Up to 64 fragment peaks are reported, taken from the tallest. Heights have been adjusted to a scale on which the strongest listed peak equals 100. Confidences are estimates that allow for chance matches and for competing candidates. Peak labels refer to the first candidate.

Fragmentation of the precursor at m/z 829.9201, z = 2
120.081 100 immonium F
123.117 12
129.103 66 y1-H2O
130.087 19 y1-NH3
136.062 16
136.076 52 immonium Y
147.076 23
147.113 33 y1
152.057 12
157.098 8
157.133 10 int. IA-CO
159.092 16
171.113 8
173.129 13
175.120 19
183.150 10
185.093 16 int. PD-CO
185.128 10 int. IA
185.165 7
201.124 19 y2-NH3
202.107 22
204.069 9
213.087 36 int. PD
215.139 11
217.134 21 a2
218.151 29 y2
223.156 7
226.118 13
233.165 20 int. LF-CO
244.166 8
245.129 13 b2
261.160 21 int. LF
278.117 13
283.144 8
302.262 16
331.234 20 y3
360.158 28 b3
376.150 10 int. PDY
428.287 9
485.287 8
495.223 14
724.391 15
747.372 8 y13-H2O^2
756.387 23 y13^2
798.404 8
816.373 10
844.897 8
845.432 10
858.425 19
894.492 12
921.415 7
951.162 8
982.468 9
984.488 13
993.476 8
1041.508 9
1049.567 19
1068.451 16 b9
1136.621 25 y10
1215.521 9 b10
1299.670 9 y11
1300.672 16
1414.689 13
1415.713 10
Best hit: FPDYSSEELFIIAK (0.99)
Mods: none
Chemical formula: C79H115N15O24
Matched intensity: 56%
From protein: CbbX (cbbX, D1J7C8)
Organism: Ectocarpus siliculosus
Measured neutral mass: 1657.826 Da
Order not shown by the fragments: S5-L9

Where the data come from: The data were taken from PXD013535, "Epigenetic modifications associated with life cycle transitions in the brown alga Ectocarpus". Biological source: Ectocarpus siliculosus. The sample: strain: Ec32; material: histones from isolated nuclei; extract: acid-extracted histones, SDS-PAGE gel band, protease digest. Digestion protease: trypsin. Setup: Q Exactive HF-X, HCD.